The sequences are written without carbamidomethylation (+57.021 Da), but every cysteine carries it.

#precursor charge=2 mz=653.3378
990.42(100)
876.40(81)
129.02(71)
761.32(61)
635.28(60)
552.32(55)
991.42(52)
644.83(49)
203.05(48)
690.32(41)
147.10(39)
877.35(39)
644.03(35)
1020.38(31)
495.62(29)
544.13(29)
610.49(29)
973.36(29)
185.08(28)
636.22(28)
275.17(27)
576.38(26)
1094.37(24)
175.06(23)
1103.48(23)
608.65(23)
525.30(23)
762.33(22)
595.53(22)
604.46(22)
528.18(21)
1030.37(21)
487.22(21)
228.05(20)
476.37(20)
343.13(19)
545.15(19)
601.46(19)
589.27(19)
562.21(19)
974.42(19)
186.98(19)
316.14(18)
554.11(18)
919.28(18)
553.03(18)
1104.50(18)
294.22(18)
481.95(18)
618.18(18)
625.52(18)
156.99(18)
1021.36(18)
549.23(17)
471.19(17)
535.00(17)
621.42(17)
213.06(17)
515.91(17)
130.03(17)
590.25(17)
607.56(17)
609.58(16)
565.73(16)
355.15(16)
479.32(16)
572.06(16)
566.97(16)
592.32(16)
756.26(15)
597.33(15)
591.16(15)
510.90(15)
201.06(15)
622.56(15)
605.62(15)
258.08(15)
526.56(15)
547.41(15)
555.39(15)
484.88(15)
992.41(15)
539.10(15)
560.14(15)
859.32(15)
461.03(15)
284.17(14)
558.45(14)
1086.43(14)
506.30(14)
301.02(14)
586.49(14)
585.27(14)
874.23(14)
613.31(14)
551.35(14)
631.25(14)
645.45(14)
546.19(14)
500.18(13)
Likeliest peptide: SDLNDANSTIKK
Chance of being right: 0.99
Elemental formula: C53H92N16O22
Error: +2.9 ppm
Bond coverage: 8 of 11
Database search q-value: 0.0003
Protein: Uncharacterized protein (A0A913XQA7)
Location: 1634-1645
Neutral mass: 1304.661 Da
Residues the ladder does not order: S1-D2, S8-I10
Annotation:
| m/z | ion |
|---|---|
| 129.02 | y1-H2O |
| 147.10 | y1 |
| 175.06 | a2 |
| 185.08 | b2-H2O |
| 203.05 | b2 |
| 275.17 | y2 |
| 316.14 | b3 |
| 528.18 | b5-NH3 |
| 552.32 | y10 2+ |
| 576.38 | y5 |
| 644.03 | p-H2O 2+ |
| 690.32 | y6 |
| 761.32 | y7 |
| 762.33 | y7 isotope |
| 876.40 | y8 |
| 877.35 | y8 isotope |
| 990.42 | y9 |
| 991.42 | y9 isotope |
| 1103.48 | y10 |
| 1104.50 | y10 isotope |

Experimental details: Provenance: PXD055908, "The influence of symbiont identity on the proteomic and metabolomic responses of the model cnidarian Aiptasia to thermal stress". Sample species: Exaiptasia diaphana. Experimental condition: material: host tissue fraction (symbionts removed). Protein cleavage by trypsin. The instrument in this experiment was Orbitrap Fusion Lumos; ions were fragmented by HCD. Low-resolution MS/MS; allow 0.5 m/z on fragment masses.